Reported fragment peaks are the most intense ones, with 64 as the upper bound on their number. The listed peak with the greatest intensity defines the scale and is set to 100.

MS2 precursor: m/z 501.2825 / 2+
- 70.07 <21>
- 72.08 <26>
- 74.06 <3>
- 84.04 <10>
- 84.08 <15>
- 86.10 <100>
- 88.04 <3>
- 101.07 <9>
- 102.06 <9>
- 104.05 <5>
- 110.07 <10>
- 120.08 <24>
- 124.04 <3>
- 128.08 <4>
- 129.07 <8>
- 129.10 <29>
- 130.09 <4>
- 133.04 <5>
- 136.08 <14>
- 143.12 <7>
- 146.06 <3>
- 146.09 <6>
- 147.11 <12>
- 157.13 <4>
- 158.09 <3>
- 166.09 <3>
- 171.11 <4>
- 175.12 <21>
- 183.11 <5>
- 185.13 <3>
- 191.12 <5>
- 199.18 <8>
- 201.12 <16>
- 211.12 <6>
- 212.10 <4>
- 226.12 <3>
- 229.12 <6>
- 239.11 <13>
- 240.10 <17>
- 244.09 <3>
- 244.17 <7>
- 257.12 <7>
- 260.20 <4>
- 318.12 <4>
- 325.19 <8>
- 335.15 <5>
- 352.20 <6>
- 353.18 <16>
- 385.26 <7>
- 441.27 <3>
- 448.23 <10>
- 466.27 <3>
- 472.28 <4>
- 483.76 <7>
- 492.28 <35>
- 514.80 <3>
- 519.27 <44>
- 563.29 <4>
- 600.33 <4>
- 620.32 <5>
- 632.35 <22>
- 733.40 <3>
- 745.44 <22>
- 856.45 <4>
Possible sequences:
1) QQLIALC[Carbamidomethyl]R (confidence 99%)
PTMs: carbamidomethylation on C7 | Calculated monoisotopic mass: 1000.5488 Da | Matched intensity: 52% | Bond coverage: 6 of 7 | Measured neutral mass: 1000.550 Da | Residues the ladder does not order: none
Assignments: 175.12 [y1 +R] | 335.15 [y2 +C[Carbamidomethyl]] | 448.23 [y3 +L] | 519.27 [y4 +A] | 632.35 [y5 +I] | 745.44 [y6 +L] | 257.12 [b2 +QQ] | 158.09 [y1-NH3] | 318.12 [y2-NH3] | 239.11 [b2-H2O] | 240.10 [b2-NH3] | 352.20 [b3-H2O] | 353.18 [b3-NH3] | 101.07 [a1] | 492.28 [precursor-H2O++] | 157.13 [IA-CO internal] | 185.13 [IA internal] | 84.04 [Q-NH3 immonium] | 86.10 [L/I immonium] | 133.04 [C(cam) immonium]

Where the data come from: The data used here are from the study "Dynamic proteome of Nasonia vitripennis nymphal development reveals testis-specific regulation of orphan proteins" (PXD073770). Origin (species): Nasonia vitripennis. The digesting enzyme was trypsin. The peptides were measured on Q Exactive HF.